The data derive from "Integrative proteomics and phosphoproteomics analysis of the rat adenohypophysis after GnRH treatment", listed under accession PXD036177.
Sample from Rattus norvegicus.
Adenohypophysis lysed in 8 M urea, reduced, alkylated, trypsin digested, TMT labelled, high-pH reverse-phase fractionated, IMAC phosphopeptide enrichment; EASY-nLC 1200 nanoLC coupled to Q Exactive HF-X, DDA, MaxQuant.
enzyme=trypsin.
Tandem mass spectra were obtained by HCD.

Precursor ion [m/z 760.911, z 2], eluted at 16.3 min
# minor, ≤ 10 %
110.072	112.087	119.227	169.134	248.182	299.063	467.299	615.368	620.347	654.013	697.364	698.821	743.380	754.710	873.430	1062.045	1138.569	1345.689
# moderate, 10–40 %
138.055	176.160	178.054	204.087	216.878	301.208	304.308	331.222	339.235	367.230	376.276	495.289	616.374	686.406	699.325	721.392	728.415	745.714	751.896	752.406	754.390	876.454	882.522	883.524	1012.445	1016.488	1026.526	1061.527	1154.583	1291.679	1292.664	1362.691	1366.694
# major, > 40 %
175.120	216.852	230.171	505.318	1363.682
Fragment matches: 110.07 [H immonium] | 230.17 [cleaved tag] | 339.24 [a1] | 367.23 [b1] | 376.28 [y1] | 467.30 [a2] | 495.29 [b2] | 505.32 [y2] | 620.35 [y3] | 721.39 [y4] | 751.90 [prec-18^2] | 752.41 [prec-17^2] | 1016.49 [b7] | 1026.53 [y7] | 1154.58 [y8]
ID: [TMT6plex]-HQGTFTDEK[TMT6plex]
Confidence in the match: confident
Modifications: a TMT 6/10/11-plex tag on the N-terminus and a TMT 6/10/11-plex tag on K9 | Calculated mass: 1519.8037 Da | Backbone bonds with an ion: 6 of 8